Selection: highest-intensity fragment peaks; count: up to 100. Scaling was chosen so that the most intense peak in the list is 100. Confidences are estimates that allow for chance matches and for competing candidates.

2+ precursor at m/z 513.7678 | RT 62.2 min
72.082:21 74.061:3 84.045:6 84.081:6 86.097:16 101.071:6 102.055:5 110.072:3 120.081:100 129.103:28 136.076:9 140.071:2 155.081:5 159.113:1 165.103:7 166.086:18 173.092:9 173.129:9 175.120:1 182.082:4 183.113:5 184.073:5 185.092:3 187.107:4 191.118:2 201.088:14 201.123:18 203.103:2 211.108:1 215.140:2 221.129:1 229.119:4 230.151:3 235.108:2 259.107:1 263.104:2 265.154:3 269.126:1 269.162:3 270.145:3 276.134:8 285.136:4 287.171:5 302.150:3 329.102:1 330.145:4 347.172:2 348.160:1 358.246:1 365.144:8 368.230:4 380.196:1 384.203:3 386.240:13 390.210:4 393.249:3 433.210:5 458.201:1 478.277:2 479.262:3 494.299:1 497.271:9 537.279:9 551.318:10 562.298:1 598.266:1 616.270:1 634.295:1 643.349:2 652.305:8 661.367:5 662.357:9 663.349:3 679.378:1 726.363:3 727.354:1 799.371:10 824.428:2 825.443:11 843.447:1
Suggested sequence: EAFQGTKVF
P(correct): 99%
Modifications: none | Bonds covered: 7 of 8 | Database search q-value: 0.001 | Neutral mass: 1025.521 Da | Stretches of unproven order: E1-A2
Annotated peaks: 72.082 [imm(V)], 74.061 [imm(T)], 84.045 [imm(E-H2O)], 84.081 [imm(K-NH3)], 101.071 [imm(Q)], 102.055 [a1], 120.081 [imm(F)], 166.086 [y1], 173.092 [a2], 201.088 [b2], 230.151 [int. TK], 265.154 [y2], 269.162 [int. GTK-H2O], 276.134 [int. FQ], 287.171 [int. GTK], 330.145 [b3-H2O], 347.172 [int. AFQ], 348.160 [b3], 386.240 [int. GTKV], 393.249 [y3], 458.201 [b4-H2O], 494.299 [y4], 551.318 [y5], 616.270 [b6-H2O], 661.367 [y6-H2O], 662.357 [y6-NH3], 679.378 [y6], 843.447 [b8-H2O]

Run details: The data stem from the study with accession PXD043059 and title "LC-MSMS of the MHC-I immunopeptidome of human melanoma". The sample was obtained from Homo sapiens. Sample details: extract: MHC class I immunoprecipitated peptides. No protease step here; the peptides were measured undigested. Source instrument: orbitrap.